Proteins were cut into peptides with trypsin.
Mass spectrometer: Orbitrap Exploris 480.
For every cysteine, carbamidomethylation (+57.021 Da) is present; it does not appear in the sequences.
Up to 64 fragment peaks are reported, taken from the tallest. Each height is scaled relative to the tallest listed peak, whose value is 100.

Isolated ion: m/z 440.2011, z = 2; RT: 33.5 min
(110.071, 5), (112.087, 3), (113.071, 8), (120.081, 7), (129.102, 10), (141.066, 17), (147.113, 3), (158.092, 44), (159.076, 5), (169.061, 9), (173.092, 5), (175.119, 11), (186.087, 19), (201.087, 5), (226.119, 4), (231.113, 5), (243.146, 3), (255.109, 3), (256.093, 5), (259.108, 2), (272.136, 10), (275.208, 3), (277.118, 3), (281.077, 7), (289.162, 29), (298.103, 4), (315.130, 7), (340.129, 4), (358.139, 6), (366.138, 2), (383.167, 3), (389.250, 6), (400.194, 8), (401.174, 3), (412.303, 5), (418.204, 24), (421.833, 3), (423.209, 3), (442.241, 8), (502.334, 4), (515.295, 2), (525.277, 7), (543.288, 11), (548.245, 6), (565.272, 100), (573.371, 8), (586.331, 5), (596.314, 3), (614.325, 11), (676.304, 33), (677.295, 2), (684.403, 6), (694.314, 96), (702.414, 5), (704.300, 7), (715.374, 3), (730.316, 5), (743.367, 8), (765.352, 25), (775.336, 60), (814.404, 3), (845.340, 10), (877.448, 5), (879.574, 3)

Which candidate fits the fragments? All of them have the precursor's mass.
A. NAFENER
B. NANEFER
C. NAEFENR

Candidate C.

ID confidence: 0.99
Explained peaks:
- y4, 565.272
- y5, 694.314
- a2, 158.092
- y5-H2O, 676.304
- y2, 289.162
- y6, 765.352
- y3, 418.204
- b2, 186.087
- y1, 175.119
- y2-NH3, 272.136
- b2-NH3, 169.061
- y3-H2O, 400.194
- imm(F), 120.081
- b3, 315.130
- y4-NH3, 548.245
- int(AE-CO), 173.092
- int(AE), 201.087
- b3-NH3, 298.103
- y3-NH3, 401.174
- int(EF), 277.118
- imm(R-NH3), 112.087
- y5-NH3, 677.295
- int(EF-H2O), 259.108